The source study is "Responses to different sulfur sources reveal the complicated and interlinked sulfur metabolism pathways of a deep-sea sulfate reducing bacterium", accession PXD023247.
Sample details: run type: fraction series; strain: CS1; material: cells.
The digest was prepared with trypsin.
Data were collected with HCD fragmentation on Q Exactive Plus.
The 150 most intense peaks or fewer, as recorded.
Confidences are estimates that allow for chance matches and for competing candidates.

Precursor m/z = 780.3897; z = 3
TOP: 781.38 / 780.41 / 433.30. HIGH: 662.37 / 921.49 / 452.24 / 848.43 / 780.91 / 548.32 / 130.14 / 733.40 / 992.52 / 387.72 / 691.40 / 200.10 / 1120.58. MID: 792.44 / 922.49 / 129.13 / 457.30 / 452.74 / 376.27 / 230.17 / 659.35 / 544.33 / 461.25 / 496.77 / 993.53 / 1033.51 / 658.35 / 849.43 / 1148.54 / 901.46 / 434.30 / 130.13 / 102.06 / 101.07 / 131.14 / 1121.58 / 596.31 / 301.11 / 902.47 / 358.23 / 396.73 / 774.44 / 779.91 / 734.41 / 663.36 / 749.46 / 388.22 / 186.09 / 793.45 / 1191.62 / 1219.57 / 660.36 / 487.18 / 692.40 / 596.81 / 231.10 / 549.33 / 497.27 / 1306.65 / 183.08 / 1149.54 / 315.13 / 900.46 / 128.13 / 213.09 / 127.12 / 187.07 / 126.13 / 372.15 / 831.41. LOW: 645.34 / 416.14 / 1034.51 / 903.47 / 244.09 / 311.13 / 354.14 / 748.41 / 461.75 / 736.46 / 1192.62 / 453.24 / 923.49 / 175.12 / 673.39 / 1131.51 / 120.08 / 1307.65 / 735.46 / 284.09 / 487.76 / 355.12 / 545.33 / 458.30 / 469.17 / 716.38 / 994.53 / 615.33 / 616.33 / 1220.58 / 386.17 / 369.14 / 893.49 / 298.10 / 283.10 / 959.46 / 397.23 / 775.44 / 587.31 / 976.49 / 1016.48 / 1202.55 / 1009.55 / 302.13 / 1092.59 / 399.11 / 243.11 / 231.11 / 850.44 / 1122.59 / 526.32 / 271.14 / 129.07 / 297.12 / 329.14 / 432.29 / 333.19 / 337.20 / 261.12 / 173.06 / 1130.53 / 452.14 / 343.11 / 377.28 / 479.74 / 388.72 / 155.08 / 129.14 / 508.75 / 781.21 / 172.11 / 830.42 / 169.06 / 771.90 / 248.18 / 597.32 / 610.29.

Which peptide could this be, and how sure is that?
1. [TMT6plex]-QVSFTEAQADGQDANDGK[TMT6plex], probability 99%

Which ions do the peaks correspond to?
y1: 376.27
y2: 433.30
y3: 548.32
y4: 662.37
y5: 733.40
y6: 848.43
y7: 976.49
y8: 1033.51
y9: 1148.54
y10: 1219.57
y10(2+): 610.29
b1: 358.23
b2: 457.30
b3: 544.33
b4: 691.40
b5: 792.44
b6: 921.49
b7: 992.52
b8: 1120.58
b9: 1191.62
b10: 1306.65
y4-NH3: 645.34
y5-NH3: 716.38
y6-H2O: 830.42
y6-NH3: 831.41
y7-NH3: 959.46
y7-H2O(2+): 479.74
y8-NH3: 1016.48
y8-NH3(2+): 508.75
y9-H2O: 1130.53
y9-NH3: 1131.51
y10-NH3: 1202.55
b3-H2O: 526.32
b4-H2O: 673.39
b5-H2O: 774.44
a6: 893.49
a8: 1092.59
int(AQ-CO): 172.11
int(DG): 173.06
int(GQ): 186.09
int(AD): 187.07
int(AQ): 200.10
int(TE-H2O): 213.09
int(TE): 231.10
int(QD): 244.09
int(AQA): 271.14
int(DGQ): 301.11
int(TEA): 302.13
int(EAQ-H2O): 311.13
int(QAD): 315.13
int(EAQ): 329.14
int(QADG): 372.15
int(AQAD): 386.17
int(DGQD): 416.14
immonium Q: 101.07
immonium E: 102.06
immonium F: 120.08
whole tag: 230.17
reporter: 126.13
reporter: 127.12
reporter: 128.13
reporter: 129.13
reporter: 129.14
reporter: 130.13
reporter: 130.14
reporter: 131.14
y1+i: 377.28
y2+i: 434.30
b2+i: 458.30
b3+i: 545.33
y3+i: 549.33
y4+i: 663.36
b4+i: 692.40
y5+i: 734.41
b5-H2O+i: 775.44
b5+i: 793.45
y6+i: 849.43
y6+2i: 850.44
b6+i: 922.49
b6+2i: 923.49
b7+i: 993.53
b7+2i: 994.53
y8+i: 1034.51
b8+i: 1121.58
b8+2i: 1122.59
y9+i: 1149.54
b9+i: 1192.62
y10+i: 1220.58
b10+i: 1307.65